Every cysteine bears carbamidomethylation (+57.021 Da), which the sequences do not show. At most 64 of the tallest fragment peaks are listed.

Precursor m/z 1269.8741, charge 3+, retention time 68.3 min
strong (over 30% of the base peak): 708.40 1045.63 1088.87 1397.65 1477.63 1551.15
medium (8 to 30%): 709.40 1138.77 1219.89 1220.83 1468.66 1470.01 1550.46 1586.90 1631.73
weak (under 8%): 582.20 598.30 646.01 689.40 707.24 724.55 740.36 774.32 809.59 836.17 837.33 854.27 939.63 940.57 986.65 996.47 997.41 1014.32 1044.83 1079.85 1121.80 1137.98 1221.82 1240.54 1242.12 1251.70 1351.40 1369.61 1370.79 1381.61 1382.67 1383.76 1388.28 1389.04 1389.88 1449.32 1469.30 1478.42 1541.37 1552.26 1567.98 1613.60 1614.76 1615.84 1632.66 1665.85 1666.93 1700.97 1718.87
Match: EGECCAFCPEEYVSPN(deam)SEDVGVEGPKGDPGPQGPR (more likely than not, 70%); EGECCAFCPEEYVSPNSEDVGVEGPKGDPGPQ(deam)GPR (less likely, 10%)
The site of the modification is ambiguous.
Neutral mass: 3806.600 Da
Fragment annotation under the best match: 689.40 -> b6-H2O | 707.24 -> b6 | 708.40 -> y7 | 709.40 -> y7 iso1 | 724.55 -> y15²⁺ | 854.27 -> b7 | 939.63 -> y19²⁺ | 996.47 -> b8-H2O | 997.41 -> b8-H2O iso1 | 1014.32 -> b8 | 1045.63 -> y21²⁺ | 1088.87 -> y22²⁺ | 1138.77 -> y23²⁺ | 1219.89 -> y24²⁺ | 1240.54 -> b10 | 1369.61 -> b11 | 1370.79 -> b11 iso1 | 1397.65 -> y27²⁺ | 1468.66 -> y28-H2O²⁺ | 1477.63 -> y28²⁺ | 1550.46 -> b28²⁺ | 1586.90 -> y30²⁺ | 1613.60 -> b13-H2O | 1631.73 -> b13 | 1632.66 -> b13 iso1 | 1666.93 -> y31²⁺ | 1718.87 -> b14

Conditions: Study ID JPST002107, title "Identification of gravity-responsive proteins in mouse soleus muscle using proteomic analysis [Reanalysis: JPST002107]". Derived from Mus musculus. Proteins were cut into peptides with trypsin. Spectra from LTQ Orbitrap Elite, fragmentation method CID. Expect fragment mass errors of up to 0.5 m/z.